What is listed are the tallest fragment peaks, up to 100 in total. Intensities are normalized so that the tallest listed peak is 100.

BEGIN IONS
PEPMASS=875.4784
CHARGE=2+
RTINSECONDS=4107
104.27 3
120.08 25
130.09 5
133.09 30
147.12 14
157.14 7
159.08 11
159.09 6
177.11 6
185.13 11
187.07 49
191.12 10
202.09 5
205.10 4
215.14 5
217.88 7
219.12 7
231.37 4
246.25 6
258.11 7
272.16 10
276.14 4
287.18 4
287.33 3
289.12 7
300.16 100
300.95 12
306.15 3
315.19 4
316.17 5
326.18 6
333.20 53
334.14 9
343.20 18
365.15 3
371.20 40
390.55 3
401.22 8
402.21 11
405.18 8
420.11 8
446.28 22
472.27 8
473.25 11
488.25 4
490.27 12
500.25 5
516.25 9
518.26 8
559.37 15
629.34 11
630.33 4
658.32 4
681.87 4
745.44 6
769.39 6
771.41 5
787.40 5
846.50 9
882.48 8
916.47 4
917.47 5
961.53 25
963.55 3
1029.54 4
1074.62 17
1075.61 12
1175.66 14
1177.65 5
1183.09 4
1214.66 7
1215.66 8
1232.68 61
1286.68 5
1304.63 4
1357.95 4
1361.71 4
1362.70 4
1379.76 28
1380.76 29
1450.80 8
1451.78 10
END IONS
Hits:
1. GELAFGTIDTWLIWK, probability 99%
PTMs: none; Calculated mass: 1748.9138 Da; Precursor error: +16.3 ppm; Bonds covered: 13 of 14; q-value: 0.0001; Order not fixed by the main ion series: G1-E2
Annotation: y1 147.12; y2 333.20; y3 446.28; y4 559.37; y5 745.44; y6 846.50; y7 961.53; y8 1074.62; y9 1175.66; y10 1232.68; y11 1379.76; y12 1450.80; b2 187.07; b3 300.16; b4 371.20; b5 518.26; y1-NH3 130.09; y2-H2O 315.19; y2-NH3 316.17; y7-H2O²⁺ 472.27; y10-H2O 1214.66; y10-NH3 1215.66; y11-NH3²⁺ 681.87; b5-H2O 500.25; b7-H2O 658.32; b8-H2O 771.41; a2 159.08; a3 272.16; a4 343.20; a5 490.27; internal LA-CO 157.14; internal LA 185.13; internal AF-CO 191.12; internal FG 205.10; internal TI 215.14; internal AF 219.12; internal AFG 276.14; internal FGT 306.15; internal TWL 401.22; internal IDTW 516.25; imm F 120.08; imm W 159.09; y11 13C 1380.76

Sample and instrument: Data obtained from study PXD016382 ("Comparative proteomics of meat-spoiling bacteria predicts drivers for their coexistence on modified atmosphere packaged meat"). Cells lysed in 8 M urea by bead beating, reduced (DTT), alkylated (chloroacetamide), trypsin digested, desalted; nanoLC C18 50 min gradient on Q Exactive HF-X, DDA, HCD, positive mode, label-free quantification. Conditions of this sample: material: bacterial cells; medium: meat simulation medium; time: exponential growth phase. The protease here was trypsin. Fragmentation: HCD; instrument: Q Exactive HF-X.